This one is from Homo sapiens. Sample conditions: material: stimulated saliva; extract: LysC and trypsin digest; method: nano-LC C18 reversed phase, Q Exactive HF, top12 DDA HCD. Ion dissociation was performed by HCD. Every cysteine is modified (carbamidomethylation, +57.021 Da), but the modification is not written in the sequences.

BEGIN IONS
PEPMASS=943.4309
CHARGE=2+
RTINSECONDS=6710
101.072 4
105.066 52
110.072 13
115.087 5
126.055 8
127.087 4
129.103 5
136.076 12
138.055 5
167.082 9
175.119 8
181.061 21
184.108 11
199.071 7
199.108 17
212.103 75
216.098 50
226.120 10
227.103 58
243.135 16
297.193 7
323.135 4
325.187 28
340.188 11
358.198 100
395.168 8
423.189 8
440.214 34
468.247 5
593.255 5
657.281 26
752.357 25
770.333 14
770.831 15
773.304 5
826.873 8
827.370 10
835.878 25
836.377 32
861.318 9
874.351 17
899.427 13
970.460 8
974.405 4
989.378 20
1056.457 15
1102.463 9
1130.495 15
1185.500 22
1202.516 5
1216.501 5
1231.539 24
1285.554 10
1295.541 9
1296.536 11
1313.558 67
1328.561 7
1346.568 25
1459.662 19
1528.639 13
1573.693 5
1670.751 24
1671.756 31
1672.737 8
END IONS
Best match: SQPNLDTCAFHEQPEL
Assignment confidence: 90%
Formula: C80H120N22O29S
Calculated monoisotopic mass: 1884.8312 Da
Error: +8.5 ppm
Share of listed intensity explained: 49%
Bonds covered: 10 of 15
Residues the ladder does not order: S1-Q2, H11-Q13, P14-L16
Annotation: 101.072 Q immonium | 110.072 H immonium | 199.071 b2-17 | 216.098 b2 | 243.135 y2-18 | 325.187 int PNL | 340.188 y3-18 | 358.198 y3 | 395.168 int HEQ | 440.214 int PNLD | 468.247 y4-18 | 752.357 y6 | 826.873 y14-18^2+ | 827.370 y14-17^2+ | 835.878 y14^2+ | 836.377 y14^2+ isotope | 899.427 y7 | 970.460 y8 | 1130.495 y9 | 1231.539 y10 | 1328.561 y11-18 | 1346.568 y11 | 1459.662 y12 | 1528.639 b13 | 1573.693 y13 | 1670.751 y14 | 1671.756 y14 isotope